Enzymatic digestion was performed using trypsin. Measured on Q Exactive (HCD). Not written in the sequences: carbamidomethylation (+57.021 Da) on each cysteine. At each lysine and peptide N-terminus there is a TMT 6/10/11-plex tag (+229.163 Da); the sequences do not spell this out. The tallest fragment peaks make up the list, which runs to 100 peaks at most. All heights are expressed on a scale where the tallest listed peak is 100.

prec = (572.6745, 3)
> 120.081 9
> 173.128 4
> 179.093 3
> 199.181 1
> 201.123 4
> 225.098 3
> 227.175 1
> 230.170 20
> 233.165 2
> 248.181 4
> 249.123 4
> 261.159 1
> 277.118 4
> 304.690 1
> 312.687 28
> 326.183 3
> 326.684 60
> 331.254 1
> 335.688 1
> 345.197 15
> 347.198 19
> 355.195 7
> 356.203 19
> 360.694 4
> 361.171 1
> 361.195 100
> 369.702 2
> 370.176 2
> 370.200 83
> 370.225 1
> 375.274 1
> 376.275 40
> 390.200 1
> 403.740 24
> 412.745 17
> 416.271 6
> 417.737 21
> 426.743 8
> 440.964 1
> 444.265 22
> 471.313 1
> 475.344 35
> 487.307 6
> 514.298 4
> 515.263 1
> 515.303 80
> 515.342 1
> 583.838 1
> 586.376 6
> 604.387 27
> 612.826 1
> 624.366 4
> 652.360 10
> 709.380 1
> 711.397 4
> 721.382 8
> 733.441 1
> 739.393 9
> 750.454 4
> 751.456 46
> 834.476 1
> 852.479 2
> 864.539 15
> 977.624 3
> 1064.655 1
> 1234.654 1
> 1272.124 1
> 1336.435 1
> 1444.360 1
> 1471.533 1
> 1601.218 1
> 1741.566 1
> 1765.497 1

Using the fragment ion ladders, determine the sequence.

In neutral form, the 3+ precursor at m/z 572.6745 has a mass of 1715.002 Da.

For the y series, read from the C-terminus and start from water plus a proton (19.018):
y1 376.275: +357.257 = K(+229.16)
y2 475.344: +99.069 = V
y3 604.387: +129.043 = E
y4 751.456: +147.069 = F
y5 864.539: +113.083 = L/I
y6 977.624: +113.085 = L/I
y7 1064.655: +87.031 = S
Gap between the last y ion and the whole peptide (MH+): 651.35 = a gap (residues unknown)

b-ion ladder, read starting at the N-terminus, from a single proton (1.007):
b1 345.197: +344.190 = D with the terminal +229.16
b2 444.265: +99.068 = V
b3 515.303: +71.038 = A
b4 652.360: +137.057 = H
b5 739.393: +87.033 = S
b6 852.479: +113.086 = L/I

Record: peptide DVAHSIIFEVK, matched; mass 1715.002 Da, calculated. The mass differences alone cannot distinguish L from I.

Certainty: 99%
Fragment ions:
376.275 y1
475.344 y2
604.387 y3
751.456 y4
864.539 y5
977.624 y6
1064.655 y7
345.197 b1
444.265 b2
515.303 b3
652.360 b4
326.684 b4²⁺
739.393 b5
370.200 b5²⁺
852.479 b6
426.743 b6²⁺
586.376 y3-H2O
733.441 y4-H2O
721.382 b5-H2O
361.195 b5-H2O²⁺
417.737 b6-H2O²⁺
416.271 a2
487.307 a3
624.366 a4
711.397 a5
173.128 SI-CO internal
199.181 II-CO internal
201.123 SI internal
225.098 HS internal
227.175 II internal
233.165 IF-CO internal
249.123 FE-CO internal
261.159 IF internal
277.118 FE internal
390.200 IFE internal
120.081 imm. F
230.170 intact tag